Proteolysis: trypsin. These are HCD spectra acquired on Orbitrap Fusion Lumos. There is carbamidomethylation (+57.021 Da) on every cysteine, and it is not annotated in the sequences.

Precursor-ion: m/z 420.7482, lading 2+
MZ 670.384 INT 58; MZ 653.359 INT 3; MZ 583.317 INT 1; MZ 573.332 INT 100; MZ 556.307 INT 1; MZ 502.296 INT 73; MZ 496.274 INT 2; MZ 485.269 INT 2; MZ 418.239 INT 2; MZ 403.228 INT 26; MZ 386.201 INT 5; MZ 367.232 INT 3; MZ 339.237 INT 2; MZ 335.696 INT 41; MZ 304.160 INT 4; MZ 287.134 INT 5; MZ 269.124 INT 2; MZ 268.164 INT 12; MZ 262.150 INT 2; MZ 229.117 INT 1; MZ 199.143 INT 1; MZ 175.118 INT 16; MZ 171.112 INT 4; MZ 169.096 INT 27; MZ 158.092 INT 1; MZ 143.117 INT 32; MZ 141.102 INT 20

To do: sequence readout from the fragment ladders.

Precursor (2+) at m/z 420.7482: neutral mass 839.482 Da.

The y series is read from the C-terminus and starts from water plus a proton (19.018):
y1 175.118: +156.100 = R
y2 304.160: +129.042 = E
y3 403.228: +99.068 = V
y4 502.296: +99.068 = V
y5 573.332: +71.036 = A
y6 670.384: +97.052 = P
From: last y ion; to: whole peptide (MH+); difference: 170.11 = possibly A + V, or G + L/I

b-ion ladder, read starting at the N-terminus, from a single proton (1.007):
b2 171.112: +170.105 = possibly A + V, or G + L/I
b3 268.164: +97.052 = P

What the steps support is (170.105 Da)PAVVER; they leave the rest open.

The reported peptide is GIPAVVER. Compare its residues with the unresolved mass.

- GI: calculated 170.106, observed 170.105
Calculated mass 839.487 Da; observed 839.482 Da.

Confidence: 0.99
Annotated peaks: 141.102 -> internal-PA-CO, 143.117 -> a2, 158.092 -> y1-NH3, 169.096 -> internal-PA, 171.112 -> b2, 175.118 -> y1, 199.143 -> internal-VV, 229.117 -> internal-VE, 268.164 -> b3, 287.134 -> y2-NH3, 304.160 -> y2, 335.696 -> y6++, 367.232 -> internal-PAVV, 386.201 -> y3-NH3, 403.228 -> y3, 485.269 -> y4-NH3, 496.274 -> internal-PAVVE, 502.296 -> y4, 556.307 -> y5-NH3, 573.332 -> y5, 653.359 -> y6-NH3, 670.384 -> y6